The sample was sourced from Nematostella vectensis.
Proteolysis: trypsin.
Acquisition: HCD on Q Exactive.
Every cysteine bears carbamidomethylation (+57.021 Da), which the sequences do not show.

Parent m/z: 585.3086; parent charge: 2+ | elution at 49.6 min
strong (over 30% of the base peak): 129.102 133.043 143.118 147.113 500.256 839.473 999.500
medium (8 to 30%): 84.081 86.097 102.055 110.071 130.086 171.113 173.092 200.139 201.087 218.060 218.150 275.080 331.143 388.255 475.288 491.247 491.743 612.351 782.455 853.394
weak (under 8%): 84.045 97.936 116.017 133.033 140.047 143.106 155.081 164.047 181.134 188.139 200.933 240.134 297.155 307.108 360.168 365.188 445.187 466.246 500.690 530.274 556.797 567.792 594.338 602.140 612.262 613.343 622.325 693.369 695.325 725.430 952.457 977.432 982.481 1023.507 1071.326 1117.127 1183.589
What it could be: {"GLCGGIHSGLAK": 0.99}
Modified residues: only the fixed ones
Molecular formula: C49H84N16O15S
Calculated monoisotopic mass: 1168.6023 Da
Precursor mass error: +0.3 ppm
Share of listed intensity explained: 85%
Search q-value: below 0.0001
Organism: Nematostella vectensis
Order not shown by the fragments: G9-L10
Annotation: y1 (147.113), y2 (218.150), y4 (388.255), y5 (475.288), y6 (612.351), y7 (725.430), y8 (782.455), y9 (839.473), y10 (999.500), y10^2+ (500.256), y11^2+ (556.797), b2 (171.113), b3 (331.143), b5 (445.187), b7 (695.325), b11 (1023.507), y1-H2O (129.102), y1-NH3 (130.086), y2-H2O (200.139), y6-H2O (594.338), y10-NH3 (982.481), y10-H2O^2+ (491.247), y10-NH3^2+ (491.743), a2 (143.118), int CG (218.060), int CGG (275.080), immonium K-NH3 (84.081), immonium L/I (86.097), immonium H (110.071), immonium C(cam) (133.043)